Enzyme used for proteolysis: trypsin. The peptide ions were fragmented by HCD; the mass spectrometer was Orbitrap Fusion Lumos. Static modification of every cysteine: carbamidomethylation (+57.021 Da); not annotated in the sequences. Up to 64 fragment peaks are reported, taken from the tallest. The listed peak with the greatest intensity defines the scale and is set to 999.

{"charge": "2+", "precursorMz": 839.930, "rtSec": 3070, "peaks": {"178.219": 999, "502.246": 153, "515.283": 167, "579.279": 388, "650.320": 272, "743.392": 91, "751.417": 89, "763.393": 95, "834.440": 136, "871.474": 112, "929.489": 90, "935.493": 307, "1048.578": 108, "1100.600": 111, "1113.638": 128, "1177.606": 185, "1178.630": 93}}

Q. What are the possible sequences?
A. MQK[+114.0429]EITALAPSTM[+15.9949]K (0.99)

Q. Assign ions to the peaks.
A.
mz,ion
502.246,b3
515.283,b8^2+
579.279,y5
650.320,y6
763.393,y7
834.440,y8
935.493,y9
1048.578,y10
1177.606,y11

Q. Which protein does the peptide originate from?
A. Actin, cytoplasmic 2 (ACTG1, P63261), residues 313 to 326 (not unique: other genes encoding it, 5).

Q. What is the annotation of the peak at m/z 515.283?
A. Ion b8^2+ is the peak at m/z 515.283: the first 8 residues (MQKEITAL), charge 2+.